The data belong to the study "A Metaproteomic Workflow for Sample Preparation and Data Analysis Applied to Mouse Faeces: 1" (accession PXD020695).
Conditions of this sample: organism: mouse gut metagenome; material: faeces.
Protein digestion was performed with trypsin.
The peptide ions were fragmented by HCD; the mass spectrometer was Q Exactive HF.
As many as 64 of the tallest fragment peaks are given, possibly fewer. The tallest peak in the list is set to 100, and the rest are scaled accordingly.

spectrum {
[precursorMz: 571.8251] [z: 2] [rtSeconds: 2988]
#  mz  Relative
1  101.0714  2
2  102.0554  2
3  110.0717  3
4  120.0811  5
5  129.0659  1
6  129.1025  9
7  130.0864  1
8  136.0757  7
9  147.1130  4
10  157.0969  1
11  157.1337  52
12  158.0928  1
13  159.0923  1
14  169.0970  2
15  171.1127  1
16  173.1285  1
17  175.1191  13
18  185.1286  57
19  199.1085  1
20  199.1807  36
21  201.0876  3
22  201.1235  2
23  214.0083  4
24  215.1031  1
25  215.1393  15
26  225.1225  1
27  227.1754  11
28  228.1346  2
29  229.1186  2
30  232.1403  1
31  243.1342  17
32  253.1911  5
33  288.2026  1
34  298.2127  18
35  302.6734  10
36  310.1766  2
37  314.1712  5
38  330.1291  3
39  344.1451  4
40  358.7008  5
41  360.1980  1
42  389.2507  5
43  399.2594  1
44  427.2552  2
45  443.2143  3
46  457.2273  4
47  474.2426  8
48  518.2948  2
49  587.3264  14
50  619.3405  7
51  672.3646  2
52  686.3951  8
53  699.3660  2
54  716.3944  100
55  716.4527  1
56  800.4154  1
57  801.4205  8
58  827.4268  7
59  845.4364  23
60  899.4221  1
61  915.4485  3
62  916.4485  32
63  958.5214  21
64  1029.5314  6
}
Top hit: ALLEPTETLR (prob. 0.99)
Mods: none
Molecular formula: C50H87N13O17
Error: +1.2 ppm
Intensity explained: 70%
Cleavages seen: 8 of 9
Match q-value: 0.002
Neutral mass: 1141.636 Da
Order taken from the database: A1-L2
Ions assigned:
| m/z | ion |
|---|---|
| 175.1191 | y1 |
| 288.2026 | y2 |
| 389.2507 | y3 |
| 518.2948 | y4 |
| 619.3405 | y5 |
| 310.1766 | y5 2+ |
| 716.3944 | y6 |
| 358.7008 | y6 2+ |
| 845.4364 | y7 |
| 958.5214 | y8 |
| 185.1286 | b2 |
| 298.2127 | b3 |
| 427.2552 | b4 |
| 158.0928 | y1-NH3 |
| 699.3660 | y6-NH3 |
| 827.4268 | y7-H2O |
| 157.1337 | a2 |
| 399.2594 | a4 |
| 171.1127 | internal PT-CO |
| 199.1085 | internal PT |
| 199.1807 | internal LL-CO |
| 215.1393 | internal TL |
| 225.1225 | internal LE-H2O |
| 227.1754 | internal LL |
| 243.1342 | internal LE |
| 102.0554 | imm(E) |